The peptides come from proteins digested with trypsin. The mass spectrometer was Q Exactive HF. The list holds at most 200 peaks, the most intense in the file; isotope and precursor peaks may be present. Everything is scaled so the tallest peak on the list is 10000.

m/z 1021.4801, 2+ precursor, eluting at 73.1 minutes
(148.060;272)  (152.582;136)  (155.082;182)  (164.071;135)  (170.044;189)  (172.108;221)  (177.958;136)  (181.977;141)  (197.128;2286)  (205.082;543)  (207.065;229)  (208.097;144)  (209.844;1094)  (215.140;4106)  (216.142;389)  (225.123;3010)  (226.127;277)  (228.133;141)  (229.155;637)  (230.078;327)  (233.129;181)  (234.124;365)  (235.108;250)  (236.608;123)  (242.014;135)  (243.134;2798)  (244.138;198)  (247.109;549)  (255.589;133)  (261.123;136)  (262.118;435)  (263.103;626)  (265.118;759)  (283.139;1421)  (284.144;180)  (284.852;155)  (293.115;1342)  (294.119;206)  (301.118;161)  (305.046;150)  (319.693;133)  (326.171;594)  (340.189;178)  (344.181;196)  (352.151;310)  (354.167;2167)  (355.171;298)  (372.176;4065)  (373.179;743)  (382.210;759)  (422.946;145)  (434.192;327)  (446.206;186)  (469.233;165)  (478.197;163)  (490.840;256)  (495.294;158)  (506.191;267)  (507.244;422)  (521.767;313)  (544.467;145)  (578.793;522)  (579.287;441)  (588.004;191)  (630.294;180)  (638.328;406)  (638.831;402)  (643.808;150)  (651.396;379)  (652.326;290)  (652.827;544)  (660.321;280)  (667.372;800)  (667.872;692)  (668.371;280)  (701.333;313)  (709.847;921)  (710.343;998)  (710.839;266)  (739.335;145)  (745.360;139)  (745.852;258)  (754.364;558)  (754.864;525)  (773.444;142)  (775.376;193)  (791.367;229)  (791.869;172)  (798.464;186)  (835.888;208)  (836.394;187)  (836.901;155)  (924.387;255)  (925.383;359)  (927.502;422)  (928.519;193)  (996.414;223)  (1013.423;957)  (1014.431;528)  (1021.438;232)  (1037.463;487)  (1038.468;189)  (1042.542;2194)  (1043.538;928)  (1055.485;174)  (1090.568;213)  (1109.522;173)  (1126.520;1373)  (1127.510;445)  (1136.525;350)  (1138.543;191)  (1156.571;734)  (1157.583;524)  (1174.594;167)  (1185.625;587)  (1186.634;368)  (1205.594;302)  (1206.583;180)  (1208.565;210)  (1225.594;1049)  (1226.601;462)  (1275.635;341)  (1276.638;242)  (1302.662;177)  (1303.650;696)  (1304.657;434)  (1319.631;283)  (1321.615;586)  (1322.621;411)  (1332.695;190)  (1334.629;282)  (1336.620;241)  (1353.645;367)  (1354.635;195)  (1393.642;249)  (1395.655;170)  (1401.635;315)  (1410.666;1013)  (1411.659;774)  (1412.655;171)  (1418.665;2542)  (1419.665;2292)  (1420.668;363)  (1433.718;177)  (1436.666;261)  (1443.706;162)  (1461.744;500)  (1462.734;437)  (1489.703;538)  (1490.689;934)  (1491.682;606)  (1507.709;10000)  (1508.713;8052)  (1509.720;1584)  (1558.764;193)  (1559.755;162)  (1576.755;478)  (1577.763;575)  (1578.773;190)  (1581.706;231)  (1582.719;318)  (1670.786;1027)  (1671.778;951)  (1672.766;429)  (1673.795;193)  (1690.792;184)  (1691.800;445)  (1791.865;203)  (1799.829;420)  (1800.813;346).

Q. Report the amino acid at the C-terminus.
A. A = alanine.

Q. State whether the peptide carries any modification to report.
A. No.

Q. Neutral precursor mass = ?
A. Evaluating 2 × (m/z − 1.00728) gives 2040.946 Da.

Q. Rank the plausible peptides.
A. EIEYPGQVLRFEDNFDA [confident]

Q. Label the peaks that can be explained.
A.
m/z 155.082: PG internal
m/z 205.082: y2
m/z 215.140: a2
m/z 216.142: a2+i
m/z 225.123: b2-H2O
m/z 226.127: b2-H2O+i
m/z 228.133: QV internal
m/z 230.078: DN internal
m/z 233.129: YP-CO internal
m/z 234.124: NF-CO internal
m/z 235.108: FD-CO internal
m/z 243.134: b2
m/z 244.138: b2+i
m/z 261.123: YP internal
m/z 262.118: NF internal
m/z 263.103: FD internal
m/z 265.118: EY-CO internal
m/z 283.139: PGQ internal
m/z 284.144: PGQ internal+i
m/z 293.115: EY internal
m/z 294.119: EY internal+i
m/z 344.181: a3
m/z 352.151: y3
m/z 354.167: b3-H2O
m/z 355.171: b3-H2O+i
m/z 372.176: b3
m/z 373.179: b3+i
m/z 382.210: PGQV internal
m/z 446.206: YPGQ internal
m/z 495.294: PGQVL internal
m/z 506.191: FEDN internal
m/z 651.396: PGQVLR internal
m/z 745.360: y13-H2O(2+)
m/z 745.852: y13-NH3(2+)
m/z 754.364: y13(2+)
m/z 754.864: y13(2+)+i
m/z 835.888: y14(2+)
m/z 836.394: y14(2+)+i
m/z 836.901: y14(2+)+2i
m/z 996.414: y8-NH3
m/z 1013.423: y8
m/z 1014.431: y8+i
m/z 1126.520: y9
m/z 1185.625: b10
m/z 1186.634: b10+i
m/z 1208.565: y10-NH3
m/z 1225.594: y10
m/z 1226.601: y10+i
m/z 1332.695: b11
m/z 1336.620: y11-NH3
m/z 1353.645: y11
m/z 1393.642: y12-NH3
m/z 1410.666: y12
m/z 1411.659: y12+i
m/z 1412.655: y12+2i
m/z 1443.706: b12-H2O
m/z 1461.744: b12
m/z 1489.703: y13-H2O
m/z 1490.689: y13-NH3
m/z 1491.682: y13-NH3+i
m/z 1507.709: y13
m/z 1508.713: y13+i
m/z 1509.720: y13+2i
m/z 1558.764: b13-H2O
m/z 1559.755: b13-H2O+i
m/z 1576.755: b13
m/z 1577.763: b13+i
m/z 1578.773: b13+2i
m/z 1670.786: y14
m/z 1671.778: y14+i
m/z 1673.795: b14-NH3
m/z 1690.792: b14
m/z 1799.829: y15

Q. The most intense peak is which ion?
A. mz=1507.709; ion=y13; description=the last 13 residues (PGQVLRFEDNFDA), charge 1+

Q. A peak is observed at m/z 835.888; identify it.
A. The ion observed at m/z 835.888 is y14(2+). It represents the last 14 residues (YPGQVLRFEDNFDA), charge 2+.

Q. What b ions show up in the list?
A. b2, b3, b10, b11, b12, b13 and b14.

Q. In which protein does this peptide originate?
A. Oxygen-evolving enhancer protein 2-1, chloroplastic (PSBP1, Q42029), residues 116 to 132 (not unique: other genes encoding it, 2).